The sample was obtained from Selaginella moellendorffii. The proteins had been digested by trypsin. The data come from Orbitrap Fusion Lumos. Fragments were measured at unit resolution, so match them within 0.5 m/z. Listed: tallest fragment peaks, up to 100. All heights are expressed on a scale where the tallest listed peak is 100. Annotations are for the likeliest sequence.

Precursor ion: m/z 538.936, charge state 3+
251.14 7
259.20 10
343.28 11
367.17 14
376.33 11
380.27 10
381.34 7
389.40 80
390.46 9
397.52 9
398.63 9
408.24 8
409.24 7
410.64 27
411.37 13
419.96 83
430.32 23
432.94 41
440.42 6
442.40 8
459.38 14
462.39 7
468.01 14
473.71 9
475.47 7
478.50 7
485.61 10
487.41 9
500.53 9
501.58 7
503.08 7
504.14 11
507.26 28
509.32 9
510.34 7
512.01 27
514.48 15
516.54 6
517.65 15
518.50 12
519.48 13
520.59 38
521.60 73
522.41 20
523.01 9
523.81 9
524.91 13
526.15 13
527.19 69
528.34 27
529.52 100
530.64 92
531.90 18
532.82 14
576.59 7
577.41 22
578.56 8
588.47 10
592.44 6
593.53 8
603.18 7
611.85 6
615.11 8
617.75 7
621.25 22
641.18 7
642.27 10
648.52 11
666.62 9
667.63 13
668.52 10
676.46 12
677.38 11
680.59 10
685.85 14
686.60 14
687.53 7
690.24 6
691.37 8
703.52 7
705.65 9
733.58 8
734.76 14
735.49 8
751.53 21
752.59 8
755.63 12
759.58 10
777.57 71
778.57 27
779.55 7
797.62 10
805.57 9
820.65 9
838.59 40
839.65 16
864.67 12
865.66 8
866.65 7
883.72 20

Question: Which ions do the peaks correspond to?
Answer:
593.53  y(5)
680.59  y(6)
777.57  y(7)
389.40  y(7)^2+
864.67  y(8)
432.94  y(8)^2+
514.48  y(9)^2+
487.41  b(4)
588.47  b(5)
751.53  b(6)
838.59  b(7)
419.96  b(7)^2+
512.01  b(9)^2+
611.85  b(11)^2+
733.58  b(6)-18
376.33  b(6)^2+ or y(3)-17
752.59  b(6) isotope
778.57  y(7) isotope
839.65  b(7) isotope
865.66  y(8) isotope

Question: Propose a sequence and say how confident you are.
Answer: HHVLTYSPSEAVM[+15.9949]K - 99%

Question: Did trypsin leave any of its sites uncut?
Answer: The peptide contains none.

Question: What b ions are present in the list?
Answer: b4, b5, b6, b7, b9 and b11.